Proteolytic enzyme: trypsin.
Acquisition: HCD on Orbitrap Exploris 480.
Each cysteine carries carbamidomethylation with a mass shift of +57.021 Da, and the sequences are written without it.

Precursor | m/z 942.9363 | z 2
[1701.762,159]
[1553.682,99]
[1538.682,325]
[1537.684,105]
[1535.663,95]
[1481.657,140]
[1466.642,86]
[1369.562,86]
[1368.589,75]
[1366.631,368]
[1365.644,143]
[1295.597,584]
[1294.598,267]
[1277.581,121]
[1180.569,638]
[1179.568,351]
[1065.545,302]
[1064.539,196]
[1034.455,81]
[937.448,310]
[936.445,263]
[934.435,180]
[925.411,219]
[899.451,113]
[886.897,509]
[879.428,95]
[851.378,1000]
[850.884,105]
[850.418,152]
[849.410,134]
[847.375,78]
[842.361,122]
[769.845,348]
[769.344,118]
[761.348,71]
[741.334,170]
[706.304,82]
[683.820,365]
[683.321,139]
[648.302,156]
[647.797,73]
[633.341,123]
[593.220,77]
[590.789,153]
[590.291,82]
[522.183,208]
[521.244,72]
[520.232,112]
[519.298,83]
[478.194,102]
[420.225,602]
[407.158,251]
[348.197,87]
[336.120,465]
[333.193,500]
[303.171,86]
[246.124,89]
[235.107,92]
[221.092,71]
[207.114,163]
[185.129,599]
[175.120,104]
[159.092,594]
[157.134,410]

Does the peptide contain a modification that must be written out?
Yes. Present: deamidation on N7.

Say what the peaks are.
  157.134 a2
  159.092 imm. W
  185.129 b2
  207.114 AY-CO internal
  221.092 YG internal
  235.107 AY internal
  333.193 y2
  336.120 YGD internal
  348.197 b3
  407.158 AYGD internal
  420.225 y3
  519.298 y4
  520.232 b5
  590.291 y10^2+
  633.341 y5
  647.797 y11^2+
  683.321 y12^2+
  706.304 b7
  769.344 y14^2+
  842.361 y15-NH3^2+
  849.410 y7
  850.884 y15^2+
  934.435 prec-NH3^2+
  936.445 y8
  937.448 y8 M+1
  1064.539 y9
  1179.568 y10
  1277.581 y11-NH3
  1294.598 y11
  1365.644 y12
  1535.663 b15-NH3
  1537.684 y14

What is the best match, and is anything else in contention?
1. IAYGDAN[+0.9840]DKSSENVSWK, probability 99%

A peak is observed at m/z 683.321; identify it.
m/z 683.321, ion y12^2+, the last 12 residues (ANDKSSENVSWK), charge 2+.

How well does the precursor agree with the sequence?
The computed m/z is 942.9341; the error is therefore +2.3 ppm.